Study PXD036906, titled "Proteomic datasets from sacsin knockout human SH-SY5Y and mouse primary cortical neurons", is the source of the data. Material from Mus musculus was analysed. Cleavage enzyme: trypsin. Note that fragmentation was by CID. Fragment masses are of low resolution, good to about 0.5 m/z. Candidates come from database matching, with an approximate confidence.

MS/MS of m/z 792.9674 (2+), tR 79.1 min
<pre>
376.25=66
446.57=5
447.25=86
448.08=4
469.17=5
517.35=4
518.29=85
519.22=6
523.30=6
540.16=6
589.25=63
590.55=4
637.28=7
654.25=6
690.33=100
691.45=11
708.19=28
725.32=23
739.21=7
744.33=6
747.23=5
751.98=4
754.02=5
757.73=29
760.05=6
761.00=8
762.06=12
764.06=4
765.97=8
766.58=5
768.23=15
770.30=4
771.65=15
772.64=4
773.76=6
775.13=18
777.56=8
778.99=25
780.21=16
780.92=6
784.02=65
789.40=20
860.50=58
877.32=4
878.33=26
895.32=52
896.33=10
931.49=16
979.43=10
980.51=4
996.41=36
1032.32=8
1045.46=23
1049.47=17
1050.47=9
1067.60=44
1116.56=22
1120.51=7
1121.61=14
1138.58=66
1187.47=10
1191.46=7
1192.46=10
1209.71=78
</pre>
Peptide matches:
1. GLNLAANAAVTAAAK(tmt) | 99%
Modifications: a TMT 6/10/11-plex tag on K15; Molecular formula: C66[13C]4H122N19[15N]O21; Calculated monoisotopic mass: 1583.9198 Da; Share of listed intensity explained: 79%; Measured neutral mass: 1583.920 Da; Residues whose order the peaks leave open: G1-L4
Fragment matches:
- y5, 690.33
- y2, 447.25
- y3, 518.29
- b14, 1209.71
- y1, 376.25
- b13, 1138.58
- precursor-H2O++, 784.02
- y4, 589.25
- y7, 860.50
- b10, 895.32
- b12, 1067.60
- b11, 996.41
- b10-NH3, 878.33
- y9, 1045.46
- b8, 725.32
- y10, 1116.56
- y6, 789.40
- b12-H2O, 1049.47
- y8, 931.49
- b13-NH3, 1121.61
- y5 M+1, 691.45
- b11-NH3, 979.43
- b14-NH3, 1192.46
- y11, 1187.47
- b10 M+1, 896.33
- b7-NH3, 637.28
- b13-H2O, 1120.51
- y3 M+1, 519.22
- b6, 540.16
- b7, 654.25
- b5, 469.17
- y2 M+1, 448.08
- b11-NH3 M+1, 980.51
- b10-H2O, 877.32